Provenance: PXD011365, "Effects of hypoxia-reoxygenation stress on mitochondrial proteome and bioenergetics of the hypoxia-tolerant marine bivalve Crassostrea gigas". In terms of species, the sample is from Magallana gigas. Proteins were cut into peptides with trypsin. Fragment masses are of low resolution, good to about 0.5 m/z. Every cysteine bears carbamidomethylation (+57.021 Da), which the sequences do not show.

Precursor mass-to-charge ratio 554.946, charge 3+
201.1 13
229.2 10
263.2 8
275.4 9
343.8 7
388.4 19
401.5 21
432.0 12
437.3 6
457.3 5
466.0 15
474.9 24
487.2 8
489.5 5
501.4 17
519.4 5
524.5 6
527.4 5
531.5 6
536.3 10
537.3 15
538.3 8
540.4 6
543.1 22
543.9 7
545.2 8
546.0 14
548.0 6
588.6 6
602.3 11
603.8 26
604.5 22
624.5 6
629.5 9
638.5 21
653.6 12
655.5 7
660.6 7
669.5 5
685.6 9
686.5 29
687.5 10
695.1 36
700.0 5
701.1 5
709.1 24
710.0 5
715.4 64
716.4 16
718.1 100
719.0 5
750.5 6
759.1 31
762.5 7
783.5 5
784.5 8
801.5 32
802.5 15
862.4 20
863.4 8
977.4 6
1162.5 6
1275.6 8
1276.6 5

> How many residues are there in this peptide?
Number of residues: 14.

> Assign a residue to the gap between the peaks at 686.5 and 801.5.
That is a gap of 115.0, so it matches aspartate (D) (residue mass 115.0).

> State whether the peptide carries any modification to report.
Nope.

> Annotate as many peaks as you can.
275.4 = y(2) +QK; 388.4 = y(3) +L; 501.4 = y(4) +I; 686.5 = y(6) +GQ; 343.8 = y(6)^2+; 801.5 = y(7) +D; 401.5 = y(7)^2+; 474.9 = y(8)^2+ +F; 531.5 = y(9)^2+ +L; 653.6 = y(11)^2+ +ED; 718.1 = y(12)^2+ +E; 229.2 = b(2) +DI; 487.2 = b(4) +EE; 602.3 = b(5) +D; 715.4 = b(6) +L; 862.4 = b(7) +F; 432.0 = b(7)^2+; 977.4 = b(8) +D; 489.5 = b(8)^2+; 1162.5 = b(10) +GQ; 1275.6 = b(11) +I; 638.5 = b(11)^2+; 695.1 = b(12)^2+ +L; 759.1 = b(13)^2+ +Q; 669.5 = y(6)-NH3; 783.5 = y(7)-H2O; 784.5 = y(7)-NH3; 466.0 = y(8)-H2O^2+; 709.1 = y(12)-H2O^2+; 201.1 = a(2); 629.5 = y(5) or b(11)-H2O^2+; 687.5 = y(6) iso1; 716.4 = b(6) iso1; 802.5 = y(7) iso1; 863.4 = b(7) iso1; 1276.6 = b(11) iso1

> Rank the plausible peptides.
{"DIEEDLFDGQILQK": "almost certain, 99%"}

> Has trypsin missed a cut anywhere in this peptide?
None.